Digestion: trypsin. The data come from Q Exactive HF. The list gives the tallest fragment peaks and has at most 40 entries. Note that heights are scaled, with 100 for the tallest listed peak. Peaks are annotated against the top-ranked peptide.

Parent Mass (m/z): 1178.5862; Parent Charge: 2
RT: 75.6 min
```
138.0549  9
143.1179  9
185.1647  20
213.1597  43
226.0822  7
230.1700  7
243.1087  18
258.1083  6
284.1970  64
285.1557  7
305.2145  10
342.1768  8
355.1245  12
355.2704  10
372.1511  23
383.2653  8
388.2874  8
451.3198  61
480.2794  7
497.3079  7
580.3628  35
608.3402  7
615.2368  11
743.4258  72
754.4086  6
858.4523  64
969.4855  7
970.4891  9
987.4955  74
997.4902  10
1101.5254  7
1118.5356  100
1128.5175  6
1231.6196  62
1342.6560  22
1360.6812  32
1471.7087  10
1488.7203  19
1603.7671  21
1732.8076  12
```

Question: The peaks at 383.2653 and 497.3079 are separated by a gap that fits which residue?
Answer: Observed 114.0426, residue mass 114.0429, matched to asparagine (N).

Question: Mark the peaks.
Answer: 451.3198: y1+ +K[TMTpro], 580.3628: y2+ +E, 743.4258: y3+ +Y, 858.4523: y4+ +D, 987.4955: y5+ +E, 1118.5356: y6+ +M, 1231.6196: y7+ +L, 1488.7203: y9+ +EQ, 213.1597: b2+ +VL, 284.1970: b3+ +A, 383.2653: b4+ +V, 497.3079: b5+ +N, 754.4086: b7+ +QE, 997.4902: b9+ +NE, 969.4855: y5-H2O+, 1342.6560: y8-NH3+, 480.2794: b5-NH3+, 608.3402: b6-NH3+, 185.1647: a2+, 355.2704: a4+, 243.1087: NQ internal, 258.1083: QE internal, 285.1557: AVN internal, 342.1768: VNQ internal, 372.1511: NQE internal, 305.2145: whole tag

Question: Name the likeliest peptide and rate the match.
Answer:
- VLAVNQENEQLMEDYEK[TMTpro] (firm, 99%)

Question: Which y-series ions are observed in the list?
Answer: y1, y2, y3, y4, y5, y6, y7 and y9.

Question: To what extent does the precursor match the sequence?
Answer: We calculate m/z 1178.5867, so the error is -0.4 ppm.

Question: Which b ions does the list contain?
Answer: b2, b3, b4, b5, b7 and b9.

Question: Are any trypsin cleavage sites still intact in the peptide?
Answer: It has none.